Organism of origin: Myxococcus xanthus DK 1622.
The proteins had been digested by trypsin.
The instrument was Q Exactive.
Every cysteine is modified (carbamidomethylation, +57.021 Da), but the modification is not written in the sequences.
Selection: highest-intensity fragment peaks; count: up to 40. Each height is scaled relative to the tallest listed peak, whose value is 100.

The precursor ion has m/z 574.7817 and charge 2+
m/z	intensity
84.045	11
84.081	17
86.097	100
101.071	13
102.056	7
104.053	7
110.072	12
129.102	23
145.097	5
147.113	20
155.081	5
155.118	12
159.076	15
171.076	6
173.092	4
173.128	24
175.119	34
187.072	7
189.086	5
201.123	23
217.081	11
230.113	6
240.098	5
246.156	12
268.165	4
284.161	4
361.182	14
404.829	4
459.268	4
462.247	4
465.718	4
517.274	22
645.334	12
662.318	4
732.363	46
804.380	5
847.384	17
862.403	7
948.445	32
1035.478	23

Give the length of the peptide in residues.
It has 11 residues.

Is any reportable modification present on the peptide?
The answer is no.

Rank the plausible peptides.
  LSTDSQGVGER, very strong, 99%

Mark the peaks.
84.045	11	E-H2O immonium
84.081	17	?
86.097	100	L/I immonium
101.071	13	Q immonium
102.056	7	E immonium
104.053	7	?
110.072	12	?
129.102	23	?
145.097	5	?
147.113	20	?
155.081	5	?
155.118	12	?
159.076	15	internal-GE-CO
171.076	6	internal-ST-H2O
173.092	4	?
173.128	24	a2
175.119	34	y1
187.072	7	internal-GE
189.086	5	internal-ST
201.123	23	b2
217.081	11	internal-TD
230.113	6	?
240.098	5	?
246.156	12	?
268.165	4	?
284.161	4	b3-H2O
361.182	14	y3
404.829	4	?
459.268	4	?
462.247	4	?
465.718	4	y9-H2O²⁺
517.274	22	y5
645.334	12	y6
662.318	4	?
732.363	46	y7
804.380	5	?
847.384	17	y8
862.403	7	?
948.445	32	y9
1035.478	23	y10

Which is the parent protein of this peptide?
Methyl-accepting chemotaxis protein (MXAN_6962, Q1CWZ6), residues 168 to 178.

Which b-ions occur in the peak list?
b2.

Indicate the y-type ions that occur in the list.
y1, y3, y5, y6, y7, y8, y9 and y10.

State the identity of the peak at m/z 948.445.
Peak at m/z 948.445, assigned y9: the last 9 residues (TDSQGVGER), charge 1+.